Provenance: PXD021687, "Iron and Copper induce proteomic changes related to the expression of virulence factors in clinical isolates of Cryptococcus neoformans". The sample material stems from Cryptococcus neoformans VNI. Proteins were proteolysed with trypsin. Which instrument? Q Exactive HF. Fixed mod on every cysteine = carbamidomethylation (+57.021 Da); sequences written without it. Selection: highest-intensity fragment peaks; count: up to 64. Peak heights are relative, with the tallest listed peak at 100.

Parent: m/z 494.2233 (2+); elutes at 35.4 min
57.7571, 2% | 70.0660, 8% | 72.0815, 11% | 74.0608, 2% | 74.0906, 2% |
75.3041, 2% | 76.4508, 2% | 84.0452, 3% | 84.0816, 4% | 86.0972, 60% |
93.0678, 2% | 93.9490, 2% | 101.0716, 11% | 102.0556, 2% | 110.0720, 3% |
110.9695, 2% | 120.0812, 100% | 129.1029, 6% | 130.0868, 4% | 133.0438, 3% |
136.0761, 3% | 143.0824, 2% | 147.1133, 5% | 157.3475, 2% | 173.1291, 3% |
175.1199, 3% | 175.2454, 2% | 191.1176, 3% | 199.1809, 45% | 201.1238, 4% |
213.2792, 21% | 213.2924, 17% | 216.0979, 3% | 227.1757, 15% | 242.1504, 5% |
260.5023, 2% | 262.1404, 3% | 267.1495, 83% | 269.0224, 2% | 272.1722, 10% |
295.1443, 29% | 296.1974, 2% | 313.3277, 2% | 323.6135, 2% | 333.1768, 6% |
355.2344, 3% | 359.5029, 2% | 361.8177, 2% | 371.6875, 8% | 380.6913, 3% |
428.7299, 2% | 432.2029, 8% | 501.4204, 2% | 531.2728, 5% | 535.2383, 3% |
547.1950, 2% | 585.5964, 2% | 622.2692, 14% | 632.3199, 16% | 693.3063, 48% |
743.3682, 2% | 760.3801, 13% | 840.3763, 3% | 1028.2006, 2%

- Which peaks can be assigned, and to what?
  immonium K-NH3 at 84.0816; immonium F at 120.0812; y1-H2O at 129.1029; y1-NH3 at 130.0868; y1 at 147.1133; y2 at 262.1404; a2 at 267.1495; b2 at 295.1443; y3 at 333.1768; y5 at 535.2383; y6 at 622.2692; y7 at 693.3063; y8 at 840.3763

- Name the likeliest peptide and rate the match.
  FFASSDADK
Confidence in the match: confident, 99%
Lower-ranked matches: none found

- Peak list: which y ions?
  y1, y2, y3, y5, y6, y7 and y8.

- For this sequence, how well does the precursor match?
  The m/z calculates to 494.2245, so the error is -2.5 ppm.

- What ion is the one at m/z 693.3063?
  It is y7 at m/z 693.3063: the last 7 residues (ASSDADK), charge 1+.

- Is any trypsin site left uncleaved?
  Zero.